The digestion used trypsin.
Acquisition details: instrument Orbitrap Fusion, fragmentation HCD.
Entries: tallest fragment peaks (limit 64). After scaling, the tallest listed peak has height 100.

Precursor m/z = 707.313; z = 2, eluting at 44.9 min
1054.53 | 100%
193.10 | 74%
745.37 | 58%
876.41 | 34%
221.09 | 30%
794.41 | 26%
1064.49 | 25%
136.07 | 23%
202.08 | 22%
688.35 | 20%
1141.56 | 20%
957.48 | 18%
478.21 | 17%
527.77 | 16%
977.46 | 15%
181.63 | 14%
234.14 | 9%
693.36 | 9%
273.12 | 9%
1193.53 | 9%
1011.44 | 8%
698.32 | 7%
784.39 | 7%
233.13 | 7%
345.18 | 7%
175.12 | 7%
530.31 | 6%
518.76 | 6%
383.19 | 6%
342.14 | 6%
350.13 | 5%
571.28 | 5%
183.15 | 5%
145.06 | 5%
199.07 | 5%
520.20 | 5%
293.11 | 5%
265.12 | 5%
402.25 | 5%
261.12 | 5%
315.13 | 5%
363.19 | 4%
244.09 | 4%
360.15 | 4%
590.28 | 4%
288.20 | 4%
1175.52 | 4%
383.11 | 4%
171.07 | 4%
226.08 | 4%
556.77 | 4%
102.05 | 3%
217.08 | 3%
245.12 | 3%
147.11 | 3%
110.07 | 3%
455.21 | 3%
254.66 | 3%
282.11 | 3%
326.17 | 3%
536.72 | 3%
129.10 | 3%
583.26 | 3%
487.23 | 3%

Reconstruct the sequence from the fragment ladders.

Precursor (2+) at m/z 707.313: neutral mass 1412.611 Da.

The y ions, taken from the C-terminus, build up from water plus a proton (19.018):
y1 147.11: +128.09 = K
y2 234.14: +87.03 = S
y3 363.19: +129.05 = E
y4 478.21: +115.02 = D
y6 688.35: +210.14 = a gap consistent with L/I + P
y7 745.37: +57.02 = G
y8 876.41: +131.04 = M
y9 977.46: +101.05 = T
y10 1064.49: +87.03 = S
y11 1193.53: +129.04 = E
Delta (MH+ - last y): 220.09 = a gap consistent with G + Y

The b-ion series, read from the N-terminus, with a start of 1.007 (one proton):
b2 221.09: +220.08 = a gap consistent with G + Y
b3 350.13: +129.04 = E

That gives {220.08}ESTMG{210.14}DESK; these steps do not settle the rest.

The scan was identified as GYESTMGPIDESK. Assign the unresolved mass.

The gap of 220.08 is GY, calculated 220.085.
The gap of 210.14 is PI, calculated 210.137.
The peptide's calculated mass is 1412.613 Da.

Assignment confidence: firm, 99%
Peak annotations:
147.11 → y1
234.14 → y2
363.19 → y3
478.21 → y4
688.35 → y6
745.37 → y7
876.41 → y8
977.46 → y9
1064.49 → y10
1193.53 → y11
221.09 → b2
350.13 → b3
129.10 → y1-H2O
345.18 → y3-H2O
1175.52 → y11-H2O
520.20 → b5-H2O
193.10 → a2
199.07 → ES-H2O internal
217.08 → ES internal
265.12 → YE-CO internal
293.11 → YE internal
326.17 → PID internal
383.19 → GPID internal
455.21 → PIDE internal
102.05 → imm. E
136.07 → imm. Y